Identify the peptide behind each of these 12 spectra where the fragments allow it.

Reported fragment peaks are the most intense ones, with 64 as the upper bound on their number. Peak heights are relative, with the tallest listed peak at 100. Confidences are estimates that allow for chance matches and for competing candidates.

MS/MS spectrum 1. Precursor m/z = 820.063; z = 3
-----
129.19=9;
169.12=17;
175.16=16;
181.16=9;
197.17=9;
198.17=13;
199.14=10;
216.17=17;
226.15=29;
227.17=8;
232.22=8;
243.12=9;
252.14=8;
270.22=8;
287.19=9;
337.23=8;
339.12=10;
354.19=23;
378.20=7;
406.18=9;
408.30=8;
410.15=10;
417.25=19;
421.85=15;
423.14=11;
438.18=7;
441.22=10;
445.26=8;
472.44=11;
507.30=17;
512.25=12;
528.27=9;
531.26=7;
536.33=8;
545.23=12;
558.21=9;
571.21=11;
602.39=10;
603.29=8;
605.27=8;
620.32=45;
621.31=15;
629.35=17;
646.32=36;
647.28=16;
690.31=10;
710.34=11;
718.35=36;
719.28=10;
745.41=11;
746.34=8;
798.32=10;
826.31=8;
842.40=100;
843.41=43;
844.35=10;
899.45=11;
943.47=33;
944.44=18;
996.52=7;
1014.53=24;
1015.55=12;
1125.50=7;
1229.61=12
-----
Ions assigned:
842.40  y8
620.32  b7-H3PO4
843.41  y8 13C
718.35  b7
646.32  y6
943.47  y9 or b9
1014.53  y10
417.25  y4
629.35  b6-H2O or y6-NH3
175.16  y1
421.85  y8²⁺
621.31  b7-H3PO4 13C
1015.55  y10 13C
545.23  y5
1229.61  y12 or b12
745.41  y7
472.44  y9²⁺ or b9²⁺
719.28  b7 13C
690.31  a7
528.27  y5-NH3
558.21  b5-H2O
232.22  y2
378.20  b3
531.26  b11-H3PO4²⁺
1125.50  y11-NH3
996.52  y10-H2O
Proposed sequence: LPS(+79.97)PTAAPQQSASQATPVTQGQGR (0.95)
Modifications: phosphorylation on S3 | Formula: C99H165N32O39P | Source protein: Synapsin-1 (Syn1, O88935)

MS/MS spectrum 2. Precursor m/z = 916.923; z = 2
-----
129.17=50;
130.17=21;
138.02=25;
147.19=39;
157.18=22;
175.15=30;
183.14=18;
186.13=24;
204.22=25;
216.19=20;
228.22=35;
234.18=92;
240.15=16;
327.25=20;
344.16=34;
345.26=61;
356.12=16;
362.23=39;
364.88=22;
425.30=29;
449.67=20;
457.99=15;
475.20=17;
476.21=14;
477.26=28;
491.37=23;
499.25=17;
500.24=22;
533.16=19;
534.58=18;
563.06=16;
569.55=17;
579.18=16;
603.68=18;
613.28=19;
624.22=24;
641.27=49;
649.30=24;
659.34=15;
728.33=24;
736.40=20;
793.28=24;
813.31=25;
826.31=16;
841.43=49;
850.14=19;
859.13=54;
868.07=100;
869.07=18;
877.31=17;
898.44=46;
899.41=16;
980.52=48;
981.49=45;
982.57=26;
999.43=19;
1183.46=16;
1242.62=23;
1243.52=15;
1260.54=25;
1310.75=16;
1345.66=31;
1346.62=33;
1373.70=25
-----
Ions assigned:
868.07  prec-H3PO4²⁺
234.18  y2
345.26  y3-NH3
129.17  a1
641.27  b6-H3PO4
841.43  b8-H3PO4
898.44  b9-H3PO4
147.19  y1
362.23  y3
228.22  b2
425.30  b4-H3PO4
1373.70  b14-H3PO4
1260.54  b13-H3PO4
728.33  b7-H3PO4
649.30  y6
624.22  b5
736.40  y7
216.19  y2-H2O
999.43  b10-H3PO4
475.20  y4
826.31  b7
356.12  b3
899.41  b9-H3PO4 13C
1310.75  y13
Proposed sequence: RAQS(+79.97)TDSLGTSSSLQSK (0.40) / RAQSTDS(+79.97)LGTSSSLQSK (0.35) / RAQST(+79.97)DSLGTSSSLQSK (0.15) / RAQSTDSLGT(+79.97)SSSLQSK (0.05)
The fragments leave the site open.
Source protein: Rab GTPase-binding effector protein 1 (Rabep1, O35551)

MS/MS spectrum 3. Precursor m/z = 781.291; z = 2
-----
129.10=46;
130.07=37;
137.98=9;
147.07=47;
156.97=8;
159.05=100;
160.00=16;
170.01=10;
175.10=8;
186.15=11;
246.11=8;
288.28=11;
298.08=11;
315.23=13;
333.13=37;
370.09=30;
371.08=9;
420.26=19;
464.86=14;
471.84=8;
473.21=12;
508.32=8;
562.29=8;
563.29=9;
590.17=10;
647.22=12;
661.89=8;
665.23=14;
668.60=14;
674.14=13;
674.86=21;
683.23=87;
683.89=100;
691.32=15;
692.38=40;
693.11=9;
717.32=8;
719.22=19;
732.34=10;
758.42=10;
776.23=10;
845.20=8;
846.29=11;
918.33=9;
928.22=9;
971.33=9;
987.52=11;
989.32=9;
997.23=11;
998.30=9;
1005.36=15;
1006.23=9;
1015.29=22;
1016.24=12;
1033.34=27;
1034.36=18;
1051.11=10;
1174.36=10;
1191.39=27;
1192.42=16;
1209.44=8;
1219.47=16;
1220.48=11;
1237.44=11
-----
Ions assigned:
159.05  Imm-W
147.07  y1
129.10  a1
333.13  y2
370.09  b4-H3PO4
420.26  y3
665.23  y6
315.23  y2-H2O
647.22  y6-H2O
590.17  y5-H2O
732.34  prec-H3PO4²⁺
776.23  y7-H2O
371.08  b4-H3PO4 13C
Proposed sequence: RSGS(+79.97)GY(+79.97)EGSTSWK (0.30) / RSGS(+79.97)GYEGST(+79.97)SWK (0.20) / RSGS(+79.97)GYEGS(+79.97)TSWK (0.15) / RS(+79.97)GSGY(+79.97)EGSTSWK (0.10)
The fragments leave the site open.

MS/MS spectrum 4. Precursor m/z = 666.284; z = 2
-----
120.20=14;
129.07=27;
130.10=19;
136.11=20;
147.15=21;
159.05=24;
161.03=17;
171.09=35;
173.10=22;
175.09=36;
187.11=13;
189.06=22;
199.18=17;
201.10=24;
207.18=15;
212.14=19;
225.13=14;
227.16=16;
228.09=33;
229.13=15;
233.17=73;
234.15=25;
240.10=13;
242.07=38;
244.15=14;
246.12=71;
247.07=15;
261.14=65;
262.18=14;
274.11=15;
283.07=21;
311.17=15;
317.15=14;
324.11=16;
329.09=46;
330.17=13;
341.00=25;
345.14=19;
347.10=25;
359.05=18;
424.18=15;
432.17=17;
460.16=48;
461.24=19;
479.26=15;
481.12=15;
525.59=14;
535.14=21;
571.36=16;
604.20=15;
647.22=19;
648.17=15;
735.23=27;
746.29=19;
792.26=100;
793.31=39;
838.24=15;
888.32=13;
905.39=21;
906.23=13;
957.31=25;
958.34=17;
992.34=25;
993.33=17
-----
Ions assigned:
792.26  y8
246.12  y2
329.09  b4-H3PO4
793.31  y8 13C
242.07  b3-H3PO4
175.09  y1
171.09  b2-H3PO4
228.09  y2-H2O
735.23  y7
992.34  y10
535.14  y5
905.39  y9
993.33  y10 13C
432.17  y4
906.23  y9 13C
888.32  y9-NH3
Proposed sequence: TS(+79.97)ASIGSLCADAR (0.45) / TSAS(+79.97)IGSLCADAR (0.40) / T(+79.97)SASIGSLCADAR (0.10)
The fragments leave the site open.
Source protein: Myelin proteolipid protein (Plp1, P60202)

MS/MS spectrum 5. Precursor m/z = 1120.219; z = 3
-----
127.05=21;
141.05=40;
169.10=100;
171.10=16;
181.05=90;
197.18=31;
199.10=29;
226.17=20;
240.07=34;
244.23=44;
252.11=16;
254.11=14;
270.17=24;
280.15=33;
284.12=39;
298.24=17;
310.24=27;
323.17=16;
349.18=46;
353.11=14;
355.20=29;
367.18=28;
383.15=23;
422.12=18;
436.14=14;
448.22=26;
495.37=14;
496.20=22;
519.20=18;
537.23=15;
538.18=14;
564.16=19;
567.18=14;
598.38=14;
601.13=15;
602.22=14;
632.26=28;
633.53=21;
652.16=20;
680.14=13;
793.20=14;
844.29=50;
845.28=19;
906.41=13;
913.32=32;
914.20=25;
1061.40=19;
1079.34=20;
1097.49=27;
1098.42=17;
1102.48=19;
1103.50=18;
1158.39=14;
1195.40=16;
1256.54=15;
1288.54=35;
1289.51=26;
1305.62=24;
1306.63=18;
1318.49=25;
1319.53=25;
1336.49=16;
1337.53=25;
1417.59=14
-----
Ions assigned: none made
Proposed sequence: no reliable match

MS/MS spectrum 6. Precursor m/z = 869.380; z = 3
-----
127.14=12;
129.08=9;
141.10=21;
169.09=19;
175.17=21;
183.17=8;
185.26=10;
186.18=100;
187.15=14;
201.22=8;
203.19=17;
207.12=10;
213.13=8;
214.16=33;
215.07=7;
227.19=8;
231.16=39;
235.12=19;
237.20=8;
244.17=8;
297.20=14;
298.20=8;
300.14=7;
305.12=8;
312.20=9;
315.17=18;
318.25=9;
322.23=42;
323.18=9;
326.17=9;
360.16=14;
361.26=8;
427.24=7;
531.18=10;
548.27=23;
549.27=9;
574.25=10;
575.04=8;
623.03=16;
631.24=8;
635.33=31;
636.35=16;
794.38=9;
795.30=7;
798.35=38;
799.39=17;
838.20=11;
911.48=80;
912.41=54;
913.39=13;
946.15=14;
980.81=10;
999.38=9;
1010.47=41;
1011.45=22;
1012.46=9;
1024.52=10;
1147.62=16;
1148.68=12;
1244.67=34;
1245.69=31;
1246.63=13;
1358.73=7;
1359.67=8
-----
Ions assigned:
186.18  a2
911.48  y7
912.41  y7 13C
322.23  y2
1010.47  y8
798.35  y6
1244.67  y10
214.16  b2
635.33  y5
1245.69  y10 13C
548.27  y4
1011.45  y8 13C
175.17  y1
315.17  b3
636.35  y5 13C
1147.62  y9
623.03  y10²⁺
946.15  y17-H3PO4²⁺
297.20  b3-H2O
1148.68  y9 13C
838.20  y15²⁺
531.18  b5
574.25  y9²⁺
318.25  y5²⁺
549.27  y4 13C
794.38  y14²⁺
305.12  y2-NH3
631.24  y17-H3PO4³⁺
427.24  b4-NH3
1358.73  y11
Proposed sequence: NVTESSS(+79.97)FSGGDNPHVLYSPEFR (0.45) / NVTESSSFS(+79.97)GGDNPHVLYSPEFR (0.25) / NVTESS(+79.97)SFSGGDNPHVLYSPEFR (0.20) / NVTES(+79.97)SSFSGGDNPHVLYSPEFR (0.10)
The fragments leave the site open.
Source protein: Myelin-associated glycoprotein (Mag, P20917)

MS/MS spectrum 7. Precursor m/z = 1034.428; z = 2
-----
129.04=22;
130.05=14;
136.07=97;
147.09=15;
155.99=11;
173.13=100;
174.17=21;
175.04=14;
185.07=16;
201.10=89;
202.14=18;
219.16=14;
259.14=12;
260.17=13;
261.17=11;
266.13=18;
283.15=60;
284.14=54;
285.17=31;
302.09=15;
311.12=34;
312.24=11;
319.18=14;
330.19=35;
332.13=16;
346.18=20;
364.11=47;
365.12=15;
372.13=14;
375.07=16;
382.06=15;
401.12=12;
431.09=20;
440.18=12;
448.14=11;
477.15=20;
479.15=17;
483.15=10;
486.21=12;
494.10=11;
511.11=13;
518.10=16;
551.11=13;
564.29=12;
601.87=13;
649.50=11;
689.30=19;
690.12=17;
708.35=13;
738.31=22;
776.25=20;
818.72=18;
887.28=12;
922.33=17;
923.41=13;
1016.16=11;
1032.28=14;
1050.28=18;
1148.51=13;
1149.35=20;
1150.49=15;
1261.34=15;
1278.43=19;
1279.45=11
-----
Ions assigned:
173.13  a2
136.07  Imm-Y
201.10  b2
364.11  b3
129.04  y1-H2O
346.18  b3-H2O
431.09  y3
266.13  y2-H2O
365.12  b3 13C
147.09  y1
511.11  b4
564.29  b5-H2O
483.15  a4
Proposed sequence: TVYFAEEVQCEGNS(+79.97)FHK (0.50) / T(+79.97)VYFAEEVQCEGNSFHK (0.40)
The fragments leave the site open.
Source protein: Cysteine and glycine-rich protein 1 (Csrp1, P97315)

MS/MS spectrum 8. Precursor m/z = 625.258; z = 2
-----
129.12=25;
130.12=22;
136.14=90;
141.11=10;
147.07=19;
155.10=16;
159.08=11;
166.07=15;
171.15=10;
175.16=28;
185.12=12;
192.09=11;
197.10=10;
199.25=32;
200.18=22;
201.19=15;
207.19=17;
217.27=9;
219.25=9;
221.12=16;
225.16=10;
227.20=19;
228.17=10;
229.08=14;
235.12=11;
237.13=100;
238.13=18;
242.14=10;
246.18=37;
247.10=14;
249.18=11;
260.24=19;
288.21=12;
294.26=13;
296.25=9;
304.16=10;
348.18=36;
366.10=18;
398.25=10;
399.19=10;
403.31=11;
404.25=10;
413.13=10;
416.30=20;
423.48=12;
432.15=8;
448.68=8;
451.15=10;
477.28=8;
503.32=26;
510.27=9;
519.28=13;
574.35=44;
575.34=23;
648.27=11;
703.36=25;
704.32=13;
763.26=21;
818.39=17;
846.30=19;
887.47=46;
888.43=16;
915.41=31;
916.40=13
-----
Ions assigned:
136.14  Imm-Y
574.35  y5
175.16  y1
503.32  y4
703.36  y6
416.30  y3
818.39  y7
704.32  y6 13C
288.21  y2
398.25  y3-H2O
432.15  b3
Proposed sequence: T(+79.97)YSDEASQLR (0.50) / TYS(+79.97)DEASQLR (0.50)
The fragments leave the site open.
Source protein: Rab11 family-interacting protein 5 (Rab11fip5, Q8R361)

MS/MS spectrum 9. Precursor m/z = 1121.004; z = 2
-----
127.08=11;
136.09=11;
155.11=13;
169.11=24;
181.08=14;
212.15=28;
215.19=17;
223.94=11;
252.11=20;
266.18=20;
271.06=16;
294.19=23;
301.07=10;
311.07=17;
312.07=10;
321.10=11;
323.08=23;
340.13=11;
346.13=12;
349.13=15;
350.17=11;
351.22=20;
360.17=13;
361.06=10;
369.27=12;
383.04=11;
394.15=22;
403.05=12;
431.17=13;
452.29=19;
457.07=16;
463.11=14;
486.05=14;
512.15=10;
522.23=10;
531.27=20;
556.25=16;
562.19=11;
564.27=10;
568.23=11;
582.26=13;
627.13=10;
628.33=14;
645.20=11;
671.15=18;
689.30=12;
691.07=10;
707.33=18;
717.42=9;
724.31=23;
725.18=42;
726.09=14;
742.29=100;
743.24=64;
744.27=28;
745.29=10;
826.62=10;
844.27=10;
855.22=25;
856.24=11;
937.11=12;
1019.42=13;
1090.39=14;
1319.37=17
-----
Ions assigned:
742.29  y7
725.18  y7-NH3
855.22  y8
724.31  y7-H2O
394.15  y4
531.27  y5
271.06  b4-H3PO4
726.09  y7-NH3 13C
369.27  b4
937.11  y17²⁺
856.24  y8 13C
127.08  b2-H3PO4
136.09  Imm-Y
645.20  y6
564.27  b7-H3PO4
Proposed sequence: GS(+79.97)SGPPVYVDLAYIPNHCSGK (0.65) / GSSGPPVYVDLAY(+79.97)IPNHCSGK (0.20) / GSS(+79.97)GPPVYVDLAYIPNHCSGK (0.10)
The fragments leave the site open.
Source protein: Microtubule-associated protein 1A (Map1a, Q9QYR6)

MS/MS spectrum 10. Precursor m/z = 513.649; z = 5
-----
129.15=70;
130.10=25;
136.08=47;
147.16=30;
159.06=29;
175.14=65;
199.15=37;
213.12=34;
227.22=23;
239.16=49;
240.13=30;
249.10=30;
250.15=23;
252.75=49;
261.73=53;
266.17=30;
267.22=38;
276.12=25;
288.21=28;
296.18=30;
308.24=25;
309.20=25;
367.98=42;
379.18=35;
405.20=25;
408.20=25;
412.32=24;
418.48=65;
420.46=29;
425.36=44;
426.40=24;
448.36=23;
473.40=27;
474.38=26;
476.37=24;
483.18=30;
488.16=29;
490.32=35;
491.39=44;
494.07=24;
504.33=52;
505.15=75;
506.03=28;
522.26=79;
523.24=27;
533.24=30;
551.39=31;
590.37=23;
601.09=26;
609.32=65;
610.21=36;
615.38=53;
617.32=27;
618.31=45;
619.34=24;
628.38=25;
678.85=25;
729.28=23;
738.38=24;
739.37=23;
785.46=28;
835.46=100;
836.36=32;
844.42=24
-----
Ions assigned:
835.46  y7
522.26  b4 or y4
175.14  y1
609.32  y5
261.73  b4²⁺ or y4²⁺
504.33  y4-H2O
239.16  b2-H2O
425.36  y3
836.36  y7 13C
551.39  y9²⁺
288.21  y2
617.32  b5-H2O
473.40  b8-H3PO4²⁺
494.07  prec-H3PO4⁵⁺
738.38  y6
Proposed sequence: QQQHLLQS(+79.97)PVSHHEPESPHLR (0.95)
Modifications: phosphorylation on S8 | Formula: C107H167N36O36P | Source protein: Brefeldin A-inhibited guanine nucleotide-exchange protein 1 (Arfgef1, G3X9K3)

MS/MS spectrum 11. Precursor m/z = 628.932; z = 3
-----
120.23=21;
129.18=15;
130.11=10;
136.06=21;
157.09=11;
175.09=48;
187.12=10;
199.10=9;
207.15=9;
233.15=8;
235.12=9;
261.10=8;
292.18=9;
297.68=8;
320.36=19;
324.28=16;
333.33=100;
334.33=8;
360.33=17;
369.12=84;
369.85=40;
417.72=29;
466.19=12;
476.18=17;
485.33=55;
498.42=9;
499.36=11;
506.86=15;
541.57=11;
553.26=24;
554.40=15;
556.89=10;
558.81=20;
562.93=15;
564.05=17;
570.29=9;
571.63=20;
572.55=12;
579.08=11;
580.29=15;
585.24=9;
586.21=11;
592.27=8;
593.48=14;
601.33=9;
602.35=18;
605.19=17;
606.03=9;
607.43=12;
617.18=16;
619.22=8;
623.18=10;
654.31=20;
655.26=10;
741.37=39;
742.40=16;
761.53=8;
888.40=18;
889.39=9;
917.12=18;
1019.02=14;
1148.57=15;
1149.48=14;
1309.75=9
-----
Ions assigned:
369.12  b7-H3PO4²⁺ or b6²⁺
175.09  y1
741.37  y6
417.72  b7²⁺
553.26  y4
136.06  Imm-Y
654.31  y5
888.40  y7
1148.57  y9
1149.48  y9 13C
607.43  b10-H2O²⁺
466.19  y3
499.36  b8²⁺
157.09  y1-H2O or b2-H3PO4
655.26  y5 13C
889.39  y7 13C
Proposed sequence: S(+79.97)SFGYDPYFSTSYKR (0.50) / SS(+79.97)FGYDPYFSTSYKR (0.45)
The fragments leave the site open.
Source protein: Neurofilament light polypeptide (Nefl, P08551)

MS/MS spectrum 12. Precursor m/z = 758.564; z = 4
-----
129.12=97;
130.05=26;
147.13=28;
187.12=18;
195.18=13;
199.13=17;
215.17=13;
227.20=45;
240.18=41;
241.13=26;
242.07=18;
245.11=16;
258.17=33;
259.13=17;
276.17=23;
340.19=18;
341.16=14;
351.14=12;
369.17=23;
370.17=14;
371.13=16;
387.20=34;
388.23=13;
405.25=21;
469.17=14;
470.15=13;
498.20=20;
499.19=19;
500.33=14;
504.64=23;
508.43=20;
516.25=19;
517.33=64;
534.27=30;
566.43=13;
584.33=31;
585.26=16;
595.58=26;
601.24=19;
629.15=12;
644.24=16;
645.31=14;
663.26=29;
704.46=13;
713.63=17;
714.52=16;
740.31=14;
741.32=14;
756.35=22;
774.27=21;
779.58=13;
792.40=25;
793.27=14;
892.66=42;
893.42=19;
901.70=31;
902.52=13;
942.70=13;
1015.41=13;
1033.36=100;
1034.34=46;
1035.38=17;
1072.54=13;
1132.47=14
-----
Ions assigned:
1033.36  y9-H3PO4
129.12  y1-H2O
517.33  y9-H3PO4²⁺
1034.34  y9-H3PO4 13C
240.18  b2-H2O
387.20  b3
258.17  b2
901.70  b15²⁺
534.27  y4
663.26  y5
147.13  y1
792.40  y6
369.17  b3-H2O
276.17  y2
756.35  b6-NH3
405.25  y3
498.20  b4-H2O
516.25  b4
793.27  y6 13C
1132.47  y10-H3PO4
1072.54  b9-H2O
779.58  b13²⁺
566.43  y9²⁺
Proposed sequence: EKEEKESDDKPEIEDVGS(+79.97)DEEEEEK (0.95) / EKEEKES(+79.97)DDKPEIEDVGSDEEEEEK (0.05)
The fragments leave the site open.
Modifications: phosphorylation on S18 | Formula: C119H188N29O61P | Source protein: Heat shock protein HSP 90-alpha (Hsp90aa1, P07901)

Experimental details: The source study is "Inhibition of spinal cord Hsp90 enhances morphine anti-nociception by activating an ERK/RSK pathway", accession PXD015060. In terms of species, the sample is from Mus musculus. Source instrument: Orbitrap Fusion Lumos. The fragment scans are low resolution (about ±0.5 m/z).